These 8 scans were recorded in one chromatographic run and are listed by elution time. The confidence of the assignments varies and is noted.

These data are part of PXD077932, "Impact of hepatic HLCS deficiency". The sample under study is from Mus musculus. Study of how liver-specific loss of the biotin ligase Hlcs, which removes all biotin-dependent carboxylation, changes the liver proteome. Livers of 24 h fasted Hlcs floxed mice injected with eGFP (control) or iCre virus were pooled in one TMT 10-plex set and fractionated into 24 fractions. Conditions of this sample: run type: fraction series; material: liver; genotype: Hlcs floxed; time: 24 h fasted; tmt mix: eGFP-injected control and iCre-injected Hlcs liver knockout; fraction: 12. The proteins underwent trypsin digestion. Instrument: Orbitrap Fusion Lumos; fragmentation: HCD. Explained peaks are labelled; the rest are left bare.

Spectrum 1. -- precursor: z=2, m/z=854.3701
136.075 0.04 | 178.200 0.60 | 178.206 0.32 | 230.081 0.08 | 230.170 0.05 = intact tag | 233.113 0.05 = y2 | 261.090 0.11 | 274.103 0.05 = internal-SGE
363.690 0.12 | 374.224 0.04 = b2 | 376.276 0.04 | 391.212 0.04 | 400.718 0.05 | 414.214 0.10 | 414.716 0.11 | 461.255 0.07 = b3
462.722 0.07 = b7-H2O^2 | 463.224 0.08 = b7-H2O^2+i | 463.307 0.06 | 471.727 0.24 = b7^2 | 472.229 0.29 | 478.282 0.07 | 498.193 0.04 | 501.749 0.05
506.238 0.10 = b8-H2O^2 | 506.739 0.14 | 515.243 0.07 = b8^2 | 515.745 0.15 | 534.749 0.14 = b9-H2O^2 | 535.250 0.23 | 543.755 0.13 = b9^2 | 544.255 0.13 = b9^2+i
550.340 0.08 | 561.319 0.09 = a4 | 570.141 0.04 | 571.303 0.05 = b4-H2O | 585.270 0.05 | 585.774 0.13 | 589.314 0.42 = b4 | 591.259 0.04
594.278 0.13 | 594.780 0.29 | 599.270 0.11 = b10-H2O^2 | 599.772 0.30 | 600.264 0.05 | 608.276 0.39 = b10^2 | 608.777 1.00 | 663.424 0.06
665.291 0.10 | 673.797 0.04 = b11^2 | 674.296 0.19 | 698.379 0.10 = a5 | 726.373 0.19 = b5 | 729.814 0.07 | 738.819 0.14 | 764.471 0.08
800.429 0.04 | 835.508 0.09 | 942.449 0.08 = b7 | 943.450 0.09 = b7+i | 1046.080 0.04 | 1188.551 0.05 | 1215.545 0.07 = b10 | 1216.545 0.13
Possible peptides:
#1 (tmt)-GSSQHTDSGEMEVD - almost certain
Molecular formula: C64[13C]4H107N18[15N]O30S | Share of listed intensity explained: 33% | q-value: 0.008 | Protein's organism: Mus musculus | Neutral mass: 1706.726 Da | Stretches of unproven order: G1-S2, T6-D7, V13-D14

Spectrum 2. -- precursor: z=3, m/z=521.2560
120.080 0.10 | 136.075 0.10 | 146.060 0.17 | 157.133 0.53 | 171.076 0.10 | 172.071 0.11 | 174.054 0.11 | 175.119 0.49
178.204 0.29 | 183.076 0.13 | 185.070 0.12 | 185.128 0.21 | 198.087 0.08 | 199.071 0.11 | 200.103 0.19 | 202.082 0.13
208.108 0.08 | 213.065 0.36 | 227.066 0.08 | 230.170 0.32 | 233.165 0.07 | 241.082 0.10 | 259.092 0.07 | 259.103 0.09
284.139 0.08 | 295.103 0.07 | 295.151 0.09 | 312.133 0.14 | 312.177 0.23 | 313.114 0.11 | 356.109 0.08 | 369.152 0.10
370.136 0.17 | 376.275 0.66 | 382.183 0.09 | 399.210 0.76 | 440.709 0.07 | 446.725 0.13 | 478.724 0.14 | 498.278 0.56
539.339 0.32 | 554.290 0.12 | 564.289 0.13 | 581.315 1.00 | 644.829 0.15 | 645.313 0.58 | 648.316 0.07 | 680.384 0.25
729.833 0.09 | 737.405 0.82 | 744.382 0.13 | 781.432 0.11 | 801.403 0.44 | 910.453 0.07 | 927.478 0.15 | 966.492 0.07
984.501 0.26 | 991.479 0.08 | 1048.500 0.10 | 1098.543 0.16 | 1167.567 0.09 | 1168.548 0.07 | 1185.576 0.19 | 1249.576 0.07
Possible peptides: no reliable match
Neutral mass: 1560.746 Da

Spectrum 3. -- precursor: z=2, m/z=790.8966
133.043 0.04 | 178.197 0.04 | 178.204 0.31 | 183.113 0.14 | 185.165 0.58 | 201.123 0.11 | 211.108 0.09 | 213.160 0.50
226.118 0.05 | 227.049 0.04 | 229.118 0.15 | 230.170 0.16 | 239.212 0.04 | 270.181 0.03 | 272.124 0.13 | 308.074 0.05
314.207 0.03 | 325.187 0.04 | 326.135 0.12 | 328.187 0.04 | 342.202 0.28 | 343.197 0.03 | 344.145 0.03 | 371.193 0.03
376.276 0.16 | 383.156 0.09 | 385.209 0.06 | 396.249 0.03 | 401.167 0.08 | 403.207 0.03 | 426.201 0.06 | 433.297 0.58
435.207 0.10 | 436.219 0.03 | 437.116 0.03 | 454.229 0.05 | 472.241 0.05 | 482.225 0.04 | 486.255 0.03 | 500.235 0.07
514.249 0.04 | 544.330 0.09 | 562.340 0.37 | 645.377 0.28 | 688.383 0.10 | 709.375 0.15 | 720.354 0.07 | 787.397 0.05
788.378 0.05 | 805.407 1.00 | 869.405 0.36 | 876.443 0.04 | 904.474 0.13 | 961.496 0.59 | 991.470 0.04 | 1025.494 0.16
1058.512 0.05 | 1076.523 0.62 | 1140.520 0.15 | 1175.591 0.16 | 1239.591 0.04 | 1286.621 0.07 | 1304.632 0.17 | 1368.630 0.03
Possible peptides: no reliable match
Neutral mass: 1579.779 Da

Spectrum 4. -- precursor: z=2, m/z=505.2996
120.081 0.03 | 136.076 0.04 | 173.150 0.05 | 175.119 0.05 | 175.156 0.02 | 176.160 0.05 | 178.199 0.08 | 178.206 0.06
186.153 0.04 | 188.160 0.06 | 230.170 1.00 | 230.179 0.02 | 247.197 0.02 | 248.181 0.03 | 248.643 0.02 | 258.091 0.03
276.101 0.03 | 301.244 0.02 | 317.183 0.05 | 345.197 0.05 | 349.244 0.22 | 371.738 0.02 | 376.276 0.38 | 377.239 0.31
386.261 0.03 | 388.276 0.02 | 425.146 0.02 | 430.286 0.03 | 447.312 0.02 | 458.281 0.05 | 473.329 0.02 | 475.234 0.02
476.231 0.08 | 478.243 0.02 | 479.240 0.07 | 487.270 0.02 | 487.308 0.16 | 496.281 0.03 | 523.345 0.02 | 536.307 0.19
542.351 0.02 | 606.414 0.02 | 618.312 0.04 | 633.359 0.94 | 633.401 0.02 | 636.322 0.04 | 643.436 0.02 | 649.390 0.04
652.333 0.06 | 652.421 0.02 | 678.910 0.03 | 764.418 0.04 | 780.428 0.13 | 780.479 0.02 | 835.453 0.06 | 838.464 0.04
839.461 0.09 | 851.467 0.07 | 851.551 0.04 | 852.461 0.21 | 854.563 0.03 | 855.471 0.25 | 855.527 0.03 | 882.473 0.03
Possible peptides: unknown
Neutral mass: 1008.585 Da

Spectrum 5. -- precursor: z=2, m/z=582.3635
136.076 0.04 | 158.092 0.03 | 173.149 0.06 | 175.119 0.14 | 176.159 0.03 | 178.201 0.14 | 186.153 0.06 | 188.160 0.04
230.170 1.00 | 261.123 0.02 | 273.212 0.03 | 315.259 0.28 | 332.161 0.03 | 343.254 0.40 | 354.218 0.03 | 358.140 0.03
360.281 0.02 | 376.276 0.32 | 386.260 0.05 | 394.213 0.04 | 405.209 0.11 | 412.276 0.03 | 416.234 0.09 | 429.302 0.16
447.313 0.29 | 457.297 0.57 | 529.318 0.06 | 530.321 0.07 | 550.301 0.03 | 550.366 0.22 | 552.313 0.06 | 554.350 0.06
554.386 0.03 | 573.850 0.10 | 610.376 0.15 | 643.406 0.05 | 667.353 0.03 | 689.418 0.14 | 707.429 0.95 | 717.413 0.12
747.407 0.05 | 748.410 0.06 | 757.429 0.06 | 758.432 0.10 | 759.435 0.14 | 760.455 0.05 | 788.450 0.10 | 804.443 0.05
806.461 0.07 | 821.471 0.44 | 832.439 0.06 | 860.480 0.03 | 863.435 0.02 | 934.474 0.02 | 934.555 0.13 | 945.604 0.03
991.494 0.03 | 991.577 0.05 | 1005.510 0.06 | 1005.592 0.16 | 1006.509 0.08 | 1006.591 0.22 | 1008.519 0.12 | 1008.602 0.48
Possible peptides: unknown
Neutral mass: 1162.712 Da

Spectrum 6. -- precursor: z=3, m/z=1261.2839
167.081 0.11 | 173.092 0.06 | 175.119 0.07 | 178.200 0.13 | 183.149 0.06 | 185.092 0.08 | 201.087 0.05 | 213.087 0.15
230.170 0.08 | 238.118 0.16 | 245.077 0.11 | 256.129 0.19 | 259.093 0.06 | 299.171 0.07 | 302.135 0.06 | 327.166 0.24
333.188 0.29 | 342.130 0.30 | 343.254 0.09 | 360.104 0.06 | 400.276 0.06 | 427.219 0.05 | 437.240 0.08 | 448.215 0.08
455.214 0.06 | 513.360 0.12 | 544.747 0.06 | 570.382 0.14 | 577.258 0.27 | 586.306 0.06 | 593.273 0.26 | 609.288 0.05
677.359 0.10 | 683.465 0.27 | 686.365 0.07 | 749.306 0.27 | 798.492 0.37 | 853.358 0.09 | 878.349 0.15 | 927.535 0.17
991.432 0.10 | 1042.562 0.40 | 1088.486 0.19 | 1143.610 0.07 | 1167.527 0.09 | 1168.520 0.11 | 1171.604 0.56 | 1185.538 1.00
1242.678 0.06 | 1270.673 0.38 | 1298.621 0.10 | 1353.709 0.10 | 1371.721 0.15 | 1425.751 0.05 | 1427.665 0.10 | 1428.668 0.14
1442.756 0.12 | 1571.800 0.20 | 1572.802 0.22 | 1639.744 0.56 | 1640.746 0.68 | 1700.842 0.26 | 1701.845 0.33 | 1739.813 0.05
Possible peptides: unassigned
Neutral mass: 3780.830 Da

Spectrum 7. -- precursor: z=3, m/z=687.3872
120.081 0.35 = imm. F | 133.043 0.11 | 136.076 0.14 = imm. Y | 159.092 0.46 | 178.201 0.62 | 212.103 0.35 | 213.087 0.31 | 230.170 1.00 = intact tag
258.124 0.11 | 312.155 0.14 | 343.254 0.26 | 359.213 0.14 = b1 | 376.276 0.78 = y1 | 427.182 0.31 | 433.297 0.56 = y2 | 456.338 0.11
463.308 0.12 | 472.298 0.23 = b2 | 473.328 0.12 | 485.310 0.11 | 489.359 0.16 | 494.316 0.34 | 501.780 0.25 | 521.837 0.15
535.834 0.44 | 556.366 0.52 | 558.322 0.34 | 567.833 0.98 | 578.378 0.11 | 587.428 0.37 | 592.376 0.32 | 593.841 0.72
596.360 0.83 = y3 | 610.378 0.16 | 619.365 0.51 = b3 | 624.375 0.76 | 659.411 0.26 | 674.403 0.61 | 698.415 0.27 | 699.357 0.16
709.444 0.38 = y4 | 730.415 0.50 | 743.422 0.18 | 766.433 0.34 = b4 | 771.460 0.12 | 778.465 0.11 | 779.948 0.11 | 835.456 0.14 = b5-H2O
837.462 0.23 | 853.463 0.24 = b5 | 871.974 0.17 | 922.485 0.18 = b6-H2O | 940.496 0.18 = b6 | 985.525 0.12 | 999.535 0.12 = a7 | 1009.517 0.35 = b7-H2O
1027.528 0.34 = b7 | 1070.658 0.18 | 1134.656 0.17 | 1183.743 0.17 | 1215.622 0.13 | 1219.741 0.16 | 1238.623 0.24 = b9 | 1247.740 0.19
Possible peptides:
#1 (tmt)-ELFFSSSPNIIYGK(tmt) - almost certain
Molecular formula: C92[13C]8H152N18[15N]2O26 | Share of listed intensity explained: 36% | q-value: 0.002 | Protein's organism: Mus musculus | Neutral mass: 2059.140 Da | Stretches of unproven order: P8-N9

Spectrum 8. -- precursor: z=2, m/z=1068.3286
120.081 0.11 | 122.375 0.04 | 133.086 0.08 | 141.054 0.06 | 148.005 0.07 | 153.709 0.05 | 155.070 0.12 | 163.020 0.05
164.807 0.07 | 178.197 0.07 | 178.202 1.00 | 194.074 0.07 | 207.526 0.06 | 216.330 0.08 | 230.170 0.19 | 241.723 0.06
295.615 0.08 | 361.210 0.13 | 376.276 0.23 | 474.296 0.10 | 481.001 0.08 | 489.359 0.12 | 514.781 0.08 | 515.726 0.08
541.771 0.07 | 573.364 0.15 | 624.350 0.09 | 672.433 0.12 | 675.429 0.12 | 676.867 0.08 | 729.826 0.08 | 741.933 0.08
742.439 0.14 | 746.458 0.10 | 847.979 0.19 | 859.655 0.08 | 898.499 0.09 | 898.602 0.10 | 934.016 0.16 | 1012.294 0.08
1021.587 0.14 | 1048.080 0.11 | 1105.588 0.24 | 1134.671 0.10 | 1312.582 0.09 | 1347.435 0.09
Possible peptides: no confident match
Neutral mass: 2134.643 Da